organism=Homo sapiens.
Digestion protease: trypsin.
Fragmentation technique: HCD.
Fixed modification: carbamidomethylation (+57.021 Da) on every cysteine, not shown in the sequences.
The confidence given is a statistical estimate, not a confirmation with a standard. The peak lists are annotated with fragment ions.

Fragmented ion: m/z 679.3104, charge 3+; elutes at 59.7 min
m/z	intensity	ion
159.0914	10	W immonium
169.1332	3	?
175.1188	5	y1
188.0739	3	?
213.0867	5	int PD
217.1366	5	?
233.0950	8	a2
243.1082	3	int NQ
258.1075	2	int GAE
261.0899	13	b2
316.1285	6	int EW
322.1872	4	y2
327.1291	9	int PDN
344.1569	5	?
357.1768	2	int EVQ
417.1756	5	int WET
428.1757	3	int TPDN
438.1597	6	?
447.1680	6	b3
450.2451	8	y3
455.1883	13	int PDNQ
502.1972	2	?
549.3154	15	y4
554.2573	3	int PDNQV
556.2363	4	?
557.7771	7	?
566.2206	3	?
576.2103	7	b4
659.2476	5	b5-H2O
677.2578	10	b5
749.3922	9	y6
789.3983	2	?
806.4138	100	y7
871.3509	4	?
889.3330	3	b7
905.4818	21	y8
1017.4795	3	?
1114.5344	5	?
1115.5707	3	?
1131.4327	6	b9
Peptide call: MEWETPDNQVGAEVQFR
Probability: 99%
Calculated mass: 2034.9105 Da | Share of listed intensity explained: 83% | Bond coverage: 12 of 16 | Protein match: Interleukin-12 receptor subunit beta-1 (IL12RB1, P42701) | Taxon: Homo sapiens | Stretches of unproven order: M1-E2, P6-D7, N8-Q9, A12-E13